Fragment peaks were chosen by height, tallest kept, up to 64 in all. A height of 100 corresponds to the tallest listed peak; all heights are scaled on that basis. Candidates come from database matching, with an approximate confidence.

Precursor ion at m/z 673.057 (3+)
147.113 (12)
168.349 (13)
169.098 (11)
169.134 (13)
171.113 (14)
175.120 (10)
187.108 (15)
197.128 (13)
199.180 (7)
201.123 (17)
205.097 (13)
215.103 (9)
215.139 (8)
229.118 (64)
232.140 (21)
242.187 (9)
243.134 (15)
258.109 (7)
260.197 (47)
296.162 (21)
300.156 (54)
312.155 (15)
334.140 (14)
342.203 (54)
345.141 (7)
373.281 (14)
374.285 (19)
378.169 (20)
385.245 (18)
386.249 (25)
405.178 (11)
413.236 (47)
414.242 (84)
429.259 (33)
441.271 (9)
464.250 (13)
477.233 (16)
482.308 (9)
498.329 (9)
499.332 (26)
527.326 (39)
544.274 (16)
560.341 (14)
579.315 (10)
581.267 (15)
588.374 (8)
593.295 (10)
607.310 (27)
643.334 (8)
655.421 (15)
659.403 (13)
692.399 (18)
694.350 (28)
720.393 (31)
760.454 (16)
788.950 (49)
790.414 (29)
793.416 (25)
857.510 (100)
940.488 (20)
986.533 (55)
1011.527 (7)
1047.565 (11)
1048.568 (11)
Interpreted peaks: y1 +K (147.113); y2 +L (260.197); y5 +IQS (588.374); y6 +A (659.403); y7 +T (760.454); y8 +P (857.510); y8^2 (429.259); y15^2 (788.950); b2 +VE (229.118); b3 +L (342.203); b4 +V (441.271); b10 (1047.565); y2-H2O (242.187); a2 (201.123); int PPT (296.162); int PAE(+14.02) (312.155); int PPTPA (464.250); int PPTPAE(+14.02) (607.310); b10 iso1 (1048.568)
Peptide call: VELVPPTPAE(+14.02)IPTAIQSLK (confidence 0.80)
Neutral mass: 2016.149 Da

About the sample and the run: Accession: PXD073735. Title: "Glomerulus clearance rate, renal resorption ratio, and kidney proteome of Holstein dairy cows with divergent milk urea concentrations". The sample is from Bos taurus. Digestion protease: trypsin. What were the spectra measured on? Q Exactive HF.